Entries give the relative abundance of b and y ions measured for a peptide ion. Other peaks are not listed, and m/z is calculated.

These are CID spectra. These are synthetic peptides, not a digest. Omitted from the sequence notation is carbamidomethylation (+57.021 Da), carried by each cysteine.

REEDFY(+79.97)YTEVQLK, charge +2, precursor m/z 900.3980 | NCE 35
260.197 6 y2
286.151 13 b2
359.211 1 y6++
388.255 17 y3
415.194 24 b3
440.742 4 y7++
460.663 2 b6++
487.324 49 y4
530.221 100 b4
542.195 3 b7++
592.718 9 b8++
616.366 10 y5
657.240 10 b9++
677.289 21 b5
693.305 3 y10++
706.774 10 b10++
717.414 17 y6
757.826 5 y11++
770.803 9 b11++
822.347 9 y12++
827.345 26 b12++
880.477 36 y7
920.319 33 b6
1083.382 36 b7
1123.507 13 y8
1184.430 16 b8
1270.576 94 y9
1313.472 75 b9
1385.602 29 y10
1412.541 81 b10
1514.645 11 y11
1540.599 68 b11
1643.688 1 y12
1653.683 36 b12

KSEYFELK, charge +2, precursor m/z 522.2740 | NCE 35
216.134 18 b2
260.197 29 y2
328.158 2 b5++
345.177 12 b3
389.239 3 y3
392.679 2 b6++
414.711 16 y6++
449.221 2 b7++
458.227 3 y7++
508.240 8 b4
536.308 10 y4
655.309 4 b5
699.371 38 y5
784.351 27 b6
828.414 100 y6
897.435 10 b7
915.446 4 y7

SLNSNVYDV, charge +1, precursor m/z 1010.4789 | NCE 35
315.166 2 b3
396.177 4 y3
402.198 2 b4
495.245 1 y4
516.241 8 b5
609.288 4 y5
615.310 100 b6
696.320 6 y6
778.373 47 b7
810.363 15 y7
893.400 80 b8

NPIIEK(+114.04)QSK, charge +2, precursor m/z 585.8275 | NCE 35
212.103 8 b2
234.145 4 y2
325.187 62 b3
362.203 9 y3
367.196 1 y5++
423.738 6 y6++
438.271 19 b4
469.259 2 b7++
480.280 44 y7++
512.775 9 b8++
528.806 100 y8++
567.314 75 b5
604.341 37 y4
733.384 79 y5
809.452 5 b6
846.468 97 y6
937.510 8 b7
959.552 14 y7
1024.542 10 b8